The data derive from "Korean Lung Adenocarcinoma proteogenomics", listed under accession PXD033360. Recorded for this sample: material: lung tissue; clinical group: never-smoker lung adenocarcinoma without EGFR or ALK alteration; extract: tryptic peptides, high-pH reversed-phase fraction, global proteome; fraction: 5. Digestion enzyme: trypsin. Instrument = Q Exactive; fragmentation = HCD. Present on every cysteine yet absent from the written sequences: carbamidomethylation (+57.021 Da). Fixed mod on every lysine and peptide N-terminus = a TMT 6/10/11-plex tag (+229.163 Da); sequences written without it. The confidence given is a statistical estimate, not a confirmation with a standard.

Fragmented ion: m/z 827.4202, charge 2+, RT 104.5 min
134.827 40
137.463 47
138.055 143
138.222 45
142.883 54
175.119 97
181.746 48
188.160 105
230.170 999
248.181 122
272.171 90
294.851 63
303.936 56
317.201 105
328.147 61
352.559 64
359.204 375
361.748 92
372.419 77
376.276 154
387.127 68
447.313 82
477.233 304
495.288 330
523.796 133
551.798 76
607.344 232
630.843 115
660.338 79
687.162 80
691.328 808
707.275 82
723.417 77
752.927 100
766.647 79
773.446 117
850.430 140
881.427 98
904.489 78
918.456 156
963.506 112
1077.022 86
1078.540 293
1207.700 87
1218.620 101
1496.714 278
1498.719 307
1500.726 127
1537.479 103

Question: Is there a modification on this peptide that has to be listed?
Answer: Modifications to report: none.

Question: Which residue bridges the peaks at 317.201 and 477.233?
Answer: Here the gap is 160.032, a match for cysteine (C) with carbamidomethylation with its residue mass of 160.031.

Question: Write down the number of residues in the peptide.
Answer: Residue count: 10.

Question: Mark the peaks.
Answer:
376.28 → y1 +K
447.31 → y2 +A
607.34 → y3 +C
850.43 → y5 +NE
963.51 → y6 +L
1078.54 → y7 +D
317.20 → b1 +S
477.23 → b2 +C
691.33 → b4 +VD
918.46 → b6 +LN
230.17 → cleaved tag

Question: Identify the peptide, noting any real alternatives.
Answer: SCVDLNECAK (confident, 99%)

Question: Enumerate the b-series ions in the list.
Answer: b1, b2, b4 and b6.

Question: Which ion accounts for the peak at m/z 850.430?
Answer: The peak at m/z 850.430 is assigned to y5, which represents the last 5 residues (NECAK), charge 1+.